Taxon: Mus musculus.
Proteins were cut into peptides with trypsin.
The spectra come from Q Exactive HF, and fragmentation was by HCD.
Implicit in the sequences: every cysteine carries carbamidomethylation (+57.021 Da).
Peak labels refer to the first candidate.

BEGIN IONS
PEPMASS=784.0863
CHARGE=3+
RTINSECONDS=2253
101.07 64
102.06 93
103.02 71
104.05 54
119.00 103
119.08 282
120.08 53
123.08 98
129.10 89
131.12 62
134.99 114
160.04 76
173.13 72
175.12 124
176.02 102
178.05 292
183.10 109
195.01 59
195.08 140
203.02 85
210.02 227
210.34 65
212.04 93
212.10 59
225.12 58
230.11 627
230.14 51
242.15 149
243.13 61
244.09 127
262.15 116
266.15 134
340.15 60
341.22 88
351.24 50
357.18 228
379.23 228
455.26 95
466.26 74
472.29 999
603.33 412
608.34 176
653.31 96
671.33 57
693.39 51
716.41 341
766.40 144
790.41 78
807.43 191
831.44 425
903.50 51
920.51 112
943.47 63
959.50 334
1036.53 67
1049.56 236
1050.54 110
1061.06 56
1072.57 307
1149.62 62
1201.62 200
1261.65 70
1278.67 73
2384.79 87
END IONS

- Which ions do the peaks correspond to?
  175.12: y1 +R, 262.15: y2 +S, 472.29: y4 +PI, 603.33: y5 +M, 716.41: y6 +L, 831.44: y7 +D, 959.50: y8 +Q, 1072.57: y9 +L, 1201.62: y10 +E, 1061.06: y19(2+), 230.11: b2 +TQ, 608.34: b6, 1036.53: b10, 1149.62: b11 +L, 1278.67: b12 +E, 455.26: y4-NH3, 212.10: b2-H2O, 1261.65: b12-NH3, 225.12: int. LE-H2O, 242.15: int. LQ, 243.13: int. LE, 244.09: int. QD, 266.15: int. PPA, 357.18: int. NLE, 379.23: int. PPAI, 466.26: int. PPAIS, 101.07: Imm-Q, 102.06: Imm-E, 104.05: Imm-M

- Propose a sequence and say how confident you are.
  TQPPAISLNNLELQDLMPISR (confidence 99%)

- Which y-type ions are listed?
  y1, y2, y4, y5, y6, y7, y8, y9, y10 and y19.